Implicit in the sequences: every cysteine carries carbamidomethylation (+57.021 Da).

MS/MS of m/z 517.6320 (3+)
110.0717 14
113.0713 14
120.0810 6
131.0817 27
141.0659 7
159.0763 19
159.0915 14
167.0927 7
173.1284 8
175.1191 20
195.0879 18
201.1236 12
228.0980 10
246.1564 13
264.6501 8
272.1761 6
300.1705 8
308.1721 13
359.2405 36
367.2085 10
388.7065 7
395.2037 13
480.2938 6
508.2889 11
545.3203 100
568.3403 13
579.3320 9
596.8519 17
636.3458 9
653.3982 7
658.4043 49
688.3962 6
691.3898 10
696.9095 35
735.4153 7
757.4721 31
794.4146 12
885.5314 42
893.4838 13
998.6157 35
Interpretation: GTSLGHLQVLWLAR, 0.99
Precursor mass error: +0.8 ppm | Backbone bonds with an ion: 12 of 13
Peaks accounted for:
y1+ +R 175.12
y2+ +A 246.16
y3+ +L 359.24
y4+ +W 545.32
y5+ +L 658.40
y6+ +V 757.47
y7+ +Q 885.53
y8+ +L 998.62
y9++ +H 568.34
y10++ +G 596.85
y11++ +L 653.40
y12++ +S 696.91
b2+ +GT 159.08
b8+ 794.41
b9+ +V 893.48
y4-NH3++ 264.65
y12-NH3++ 688.40
b2-H2O+ 141.07
b3-H2O+ 228.10
b8-H2O++ 388.71
a2+ 131.08
int. GH-CO 167.09
int. SL-CO 173.13
int. GH 195.09
int. SL 201.12
int. LW-CO 272.18
int. LW 300.17
int. LGH 308.17
int. SLGH 395.20
imm(H) 110.07
imm(W) 159.09

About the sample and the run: The sample material stems from Homo sapiens. Ions fragmented via HCD.